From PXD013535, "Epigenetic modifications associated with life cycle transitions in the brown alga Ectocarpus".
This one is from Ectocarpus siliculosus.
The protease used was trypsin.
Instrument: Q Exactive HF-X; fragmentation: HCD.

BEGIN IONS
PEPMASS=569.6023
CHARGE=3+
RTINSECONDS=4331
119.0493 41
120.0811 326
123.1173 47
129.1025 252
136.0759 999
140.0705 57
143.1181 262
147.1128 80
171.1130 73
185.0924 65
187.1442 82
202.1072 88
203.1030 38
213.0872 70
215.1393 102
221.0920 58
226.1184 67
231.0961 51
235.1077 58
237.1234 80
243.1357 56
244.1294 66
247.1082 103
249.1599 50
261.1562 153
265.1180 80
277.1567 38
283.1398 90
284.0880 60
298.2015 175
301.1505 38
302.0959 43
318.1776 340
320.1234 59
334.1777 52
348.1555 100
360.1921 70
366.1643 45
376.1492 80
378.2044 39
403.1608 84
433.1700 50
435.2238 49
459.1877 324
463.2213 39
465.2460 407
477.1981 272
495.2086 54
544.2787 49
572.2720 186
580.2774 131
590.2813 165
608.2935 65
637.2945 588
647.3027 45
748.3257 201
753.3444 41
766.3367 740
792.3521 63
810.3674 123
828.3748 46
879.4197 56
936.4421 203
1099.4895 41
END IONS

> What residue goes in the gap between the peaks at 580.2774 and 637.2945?
The gap amounts to 57.0171; the matching residue is glycine (G) at residue mass 57.0215.

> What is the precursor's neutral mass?
Mass (neutral) 1705.785 Da, computed as (m/z − 1.00728) × 3.

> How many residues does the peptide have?
Its length is 15 residues.

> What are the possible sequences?
ETYTLYGIEGDFGNK (prob. 99%)

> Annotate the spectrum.
imm(F) 120.0811
y1-H2O 129.1025
imm(Y) 136.0759
internal GI-CO 143.1181
y1 147.1128
internal GI 171.1130
internal TL-CO 187.1442
a2 203.1030
b2-H2O 213.0872
internal TL 215.1393
internal YG 221.0920
b2 231.0961
internal TY-CO 237.1234
internal IE 243.1357
y2-NH3 244.1294
internal TY-H2O 247.1082
internal LY-CO 249.1599
y2 261.1562
internal TY 265.1180
internal LY 277.1567
internal EGD-H2O 284.0880
y3-NH3 301.1505
internal EGD 302.0959
y3 318.1776
internal GDF 320.1234
internal LYG 334.1777
internal YTL-H2O 360.1921
a3 366.1643
b3-H2O 376.1492
internal YTL 378.2044
internal TLYG 435.2238
internal YGIE 463.2213
y4 465.2460
b4-H2O 477.1981
b4 495.2086
y5 580.2774
b5-H2O 590.2813
b5 608.2935
y6 637.2945
y7-H2O 748.3257
b6-H2O 753.3444
y7 766.3367
b7-H2O 810.3674
b7 828.3748
y8 879.4197
y9 936.4421

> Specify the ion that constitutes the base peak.
m/z 136.0759 is due to imm(Y), that is, the immonium ion of tyrosine.

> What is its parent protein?
Manganese stabilising protein (PsbO, D8LG03), residues 152 to 166.

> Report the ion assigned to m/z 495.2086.
m/z 495.2086 = b4; the first 4 residues (ETYT), charge 1+.

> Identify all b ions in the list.
b2, b4, b5 and b7.